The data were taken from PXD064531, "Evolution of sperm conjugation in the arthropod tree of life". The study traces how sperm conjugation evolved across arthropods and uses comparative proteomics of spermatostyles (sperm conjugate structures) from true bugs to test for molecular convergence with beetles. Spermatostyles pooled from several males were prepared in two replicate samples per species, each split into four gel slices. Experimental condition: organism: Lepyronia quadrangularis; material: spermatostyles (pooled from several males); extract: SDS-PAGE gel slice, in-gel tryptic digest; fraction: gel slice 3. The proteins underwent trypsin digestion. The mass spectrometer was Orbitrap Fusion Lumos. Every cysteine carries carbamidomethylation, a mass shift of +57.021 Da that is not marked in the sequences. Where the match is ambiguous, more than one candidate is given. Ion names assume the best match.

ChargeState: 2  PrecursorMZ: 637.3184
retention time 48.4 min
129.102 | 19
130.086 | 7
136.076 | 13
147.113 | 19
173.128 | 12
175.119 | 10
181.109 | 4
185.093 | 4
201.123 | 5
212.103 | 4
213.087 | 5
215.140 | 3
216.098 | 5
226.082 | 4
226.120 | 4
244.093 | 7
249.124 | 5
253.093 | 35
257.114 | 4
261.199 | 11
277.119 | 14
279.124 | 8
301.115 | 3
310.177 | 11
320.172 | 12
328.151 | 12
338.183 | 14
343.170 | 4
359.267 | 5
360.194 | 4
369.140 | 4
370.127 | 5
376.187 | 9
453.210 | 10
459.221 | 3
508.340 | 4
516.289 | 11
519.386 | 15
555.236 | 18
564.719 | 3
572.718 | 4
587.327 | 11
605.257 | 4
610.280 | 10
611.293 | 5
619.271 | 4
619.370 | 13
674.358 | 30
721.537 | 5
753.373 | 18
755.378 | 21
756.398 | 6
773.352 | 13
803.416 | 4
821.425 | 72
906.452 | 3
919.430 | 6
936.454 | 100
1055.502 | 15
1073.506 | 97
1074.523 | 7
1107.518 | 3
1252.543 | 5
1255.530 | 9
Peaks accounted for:
173.128 → a2
175.119 → y1
201.123 → b2
216.098 → internal SAG
253.093 → internal HD
320.172 → b3-H2O
338.183 → b3
343.170 → y3-NH3
453.210 → b4
516.289 → y5
587.327 → y6
674.358 → y7
803.416 → y8-H2O
821.425 → y8
919.430 → y9-NH3
936.454 → y9
1055.502 → y10-H2O
1073.506 → y10
Sequence: SIHDFSAGVANR
Match confidence: very high, 99%
PTMs: none | Formula: C54H84N18O18 | Calculated monoisotopic mass: 1272.6211 Da | Precursor mass error: +0.9 ppm | Share of listed intensity explained: 55% | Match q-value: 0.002 | Residues the ladder does not order: S1-I2, G8-N11